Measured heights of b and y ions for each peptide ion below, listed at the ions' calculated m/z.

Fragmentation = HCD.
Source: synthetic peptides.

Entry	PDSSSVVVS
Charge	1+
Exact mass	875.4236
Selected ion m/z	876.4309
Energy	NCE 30
| m/e | Relative intensity | ion |
| :--- | :--- | :--- |
| 771.388 | 232 | b8 |
| 672.320 | 942 | b7 |
| 573.251 | 1000 | b6 |
| 474.183 | 507 | b5 |
| 387.151 | 362 | b4 |
| 300.119 | 594 | b3 |
| 213.087 | 304 | b2 |
| 205.118 | 29 | y2 |

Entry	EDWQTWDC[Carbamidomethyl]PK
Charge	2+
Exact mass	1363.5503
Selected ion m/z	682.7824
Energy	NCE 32
| m/e | Relative intensity | ion |
| :--- | :--- | :--- |
| 1120.488 | 120 | y8 |
| 934.409 | 250 | y7 |
| 806.350 | 1000 | y6 |
| 705.302 | 530 | y5 |
| 660.262 | 20 | b5 |
| 560.748 | 20 | y8++ |
| 559.215 | 20 | b4 |
| 519.223 | 330 | y4 |
| 431.156 | 80 | b3 |
| 404.196 | 390 | y3 |
| 245.077 | 140 | b2 |
| 244.166 | 490 | y2 |
| 147.113 | 100 | y1 |

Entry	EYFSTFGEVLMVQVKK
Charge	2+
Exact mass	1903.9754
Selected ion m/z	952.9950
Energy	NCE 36
| m/e | Relative intensity | ion |
| :--- | :--- | :--- |
| 1277.729 | 290 | y11 |
| 1130.660 | 540 | y10 |
| 944.596 | 280 | y8 |
| 845.528 | 440 | y7 |
| 732.444 | 350 | y6 |
| 601.403 | 290 | y5 |
| 502.335 | 410 | y4 |
| 440.182 | 130 | b3 |
| 374.276 | 140 | y3 |
| 293.113 | 1000 | b2 |
| 275.208 | 350 | y2 |
| 147.113 | 120 | y1 |

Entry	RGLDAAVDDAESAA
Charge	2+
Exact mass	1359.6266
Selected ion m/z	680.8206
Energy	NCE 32
| m/e | Relative intensity | ion |
| :--- | :--- | :--- |
| 1200.549 | 140 | b12 |
| 1113.517 | 480 | b11 |
| 984.474 | 660 | b10 |
| 913.437 | 1000 | b9 |
| 798.410 | 340 | b8 |
| 683.383 | 670 | b7 |
| 600.778 | 30 | b12++ |
| 584.315 | 710 | b6 |
| 557.262 | 50 | b11++ |
| 513.278 | 140 | b5 |
| 492.741 | 180 | b10++ |
| 457.222 | 330 | b9++ |
| 448.204 | 20 | y5 |
| 442.241 | 180 | b4 |
| 399.709 | 70 | b8++ |
| 342.195 | 310 | b7++ |
| 248.124 | 130 | y3 |
| 161.092 | 240 | y2 |

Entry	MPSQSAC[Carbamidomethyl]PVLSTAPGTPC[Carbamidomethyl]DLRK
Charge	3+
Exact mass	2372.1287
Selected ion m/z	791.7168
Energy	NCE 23
| m/e | Relative intensity | ion |
| :--- | :--- | :--- |
| 1415.731 | 30 | y13 |
| 1330.613 | 100 | b13 |
| 1302.647 | 90 | y12 |
| 1259.576 | 20 | b12 |
| 1215.615 | 50 | y11 |
| 1158.528 | 30 | b11 |
| 1121.551 | 90 | y21++ |
| 1114.567 | 100 | y10 |
| 1114.019 | 20 | b21++ |
| 1073.025 | 190 | y20++ |
| 1071.496 | 90 | b10 |
| 1043.530 | 1000 | y9 |
| 1029.509 | 50 | y19++ |
| 965.480 | 200 | y18++ |
| 958.412 | 220 | b9 |
| 946.477 | 70 | y8 |
| 921.964 | 100 | y17++ |
| 889.456 | 20 | y7 |
| 886.445 | 100 | y16++ |
| 806.430 | 110 | y15++ |
| 788.408 | 170 | y6 |
| 762.291 | 140 | b7 |
| 708.369 | 50 | y13++ |
| 651.827 | 90 | y12++ |
| 608.311 | 40 | y11++ |
| 602.260 | 40 | b6 |
| 557.787 | 120 | y10++ |
| 531.223 | 20 | b5 |
| 522.269 | 640 | y9++ |
| 445.232 | 20 | y7++ |
| 444.191 | 50 | b4 |
| 416.298 | 50 | y3 |
| 394.708 | 50 | y6++ |
| 316.133 | 30 | b3 |
| 303.214 | 10 | y2 |
| 229.101 | 30 | b2 |

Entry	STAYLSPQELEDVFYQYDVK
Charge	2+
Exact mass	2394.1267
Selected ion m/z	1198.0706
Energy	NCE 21
| m/e | Relative intensity | ion |
| :--- | :--- | :--- |
| 1972.954 | 80 | y16 |
| 1871.870 | 50 | b16 |
| 1859.870 | 540 | y15 |
| 1772.838 | 1000 | y14 |
| 1743.811 | 70 | b15 |
| 1675.785 | 20 | y13 |
| 1580.748 | 110 | b14 |
| 1547.726 | 80 | y12 |
| 1433.679 | 190 | b13 |
| 1418.684 | 160 | y11 |
| 1334.611 | 50 | b12 |
| 1305.600 | 220 | y10 |
| 1219.584 | 100 | b11 |
| 1176.557 | 220 | y9 |
| 1104.031 | 130 | y18++ |
| 1090.542 | 150 | b10 |
| 1068.512 | 240 | y17++ |
| 1061.530 | 120 | y8 |
| 986.981 | 180 | y16++ |
| 977.457 | 150 | b9 |
| 962.462 | 520 | y7 |
| 930.439 | 360 | y15++ |
| 886.923 | 480 | y14++ |
| 848.415 | 60 | b8 |
| 815.393 | 430 | y6 |
| 720.356 | 30 | b7 |
| 652.330 | 320 | y5 |
| 623.304 | 850 | b6 |
| 536.271 | 650 | b5 |
| 524.271 | 340 | y4 |
| 423.187 | 450 | b4 |
| 361.208 | 250 | y3 |
| 260.124 | 120 | b3 |
| 246.181 | 180 | y2 |
| 147.113 | 80 | y1 |

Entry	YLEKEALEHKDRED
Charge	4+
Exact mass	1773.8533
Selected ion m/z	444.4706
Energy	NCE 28
| m/e | Relative intensity | ion |
| :--- | :--- | :--- |
| 799.369 | 20 | y6 |
| 749.860 | 60 | y12++ |
| 734.372 | 10 | b6 |
| 685.339 | 190 | y11++ |
| 663.335 | 30 | b5 |
| 662.310 | 70 | y5 |
| 621.291 | 200 | y10++ |
| 556.770 | 180 | y9++ |
| 537.937 | 1000 | y13+++ |
| 534.215 | 80 | y4 |
| 521.252 | 130 | y8++ |
| 500.243 | 300 | y12+++ |
| 464.710 | 50 | y7++ |
| 457.228 | 110 | y11+++ |
| 419.188 | 20 | y3 |
| 400.188 | 170 | y6++ |
| 371.516 | 10 | y9+++ |
| 331.659 | 40 | y5++ |
| 277.155 | 50 | b2 |
| 134.045 | 20 | y1 |

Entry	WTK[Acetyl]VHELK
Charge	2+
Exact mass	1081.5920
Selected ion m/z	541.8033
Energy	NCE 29
| m/e | Relative intensity | ion |
| :--- | :--- | :--- |
| 936.494 | 350 | b7 |
| 896.520 | 950 | y7 |
| 823.410 | 290 | b6 |
| 795.472 | 940 | y6 |
| 625.367 | 380 | y5 |
| 526.298 | 460 | y4 |
| 468.751 | 130 | b7++ |
| 458.240 | 300 | b3 |
| 448.764 | 200 | y7++ |
| 398.240 | 100 | y6++ |
| 389.239 | 140 | y3 |
| 288.134 | 320 | b2 |
| 260.197 | 400 | y2 |
| 147.113 | 1000 | y1 |

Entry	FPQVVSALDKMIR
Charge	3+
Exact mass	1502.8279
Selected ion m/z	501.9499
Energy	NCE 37
| m/e | Relative intensity | ion |
| :--- | :--- | :--- |
| 1131.655 | 160 | y10 |
| 1032.587 | 590 | y9 |
| 933.519 | 1000 | y8 |
| 846.487 | 330 | y7 |
| 775.449 | 450 | y6 |
| 662.365 | 710 | y5 |
| 630.361 | 50 | y11++ |
| 566.331 | 220 | y10++ |
| 547.338 | 690 | y4 |
| 516.797 | 270 | y9++ |
| 472.255 | 60 | b4 |
| 467.263 | 400 | y8++ |
| 423.747 | 80 | y7++ |
| 419.243 | 530 | y3 |
| 388.228 | 60 | y6++ |
| 331.686 | 50 | y5++ |
| 288.203 | 210 | y2 |
| 245.128 | 190 | b2 |
| 210.125 | 90 | y3++ |
| 175.119 | 550 | y1 |

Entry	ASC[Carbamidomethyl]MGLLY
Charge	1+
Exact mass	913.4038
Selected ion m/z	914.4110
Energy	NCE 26
| m/e | Relative intensity | ion |
| :--- | :--- | :--- |
| 756.342 | 80 | y6 |
| 733.337 | 680 | b7 |
| 620.253 | 1000 | b6 |
| 596.311 | 110 | y5 |
| 507.169 | 280 | b5 |
| 465.271 | 30 | y4 |
| 450.148 | 80 | b4 |
| 408.249 | 20 | y3 |
| 319.107 | 210 | b3 |
| 295.165 | 100 | y2 |
| 182.081 | 20 | y1 |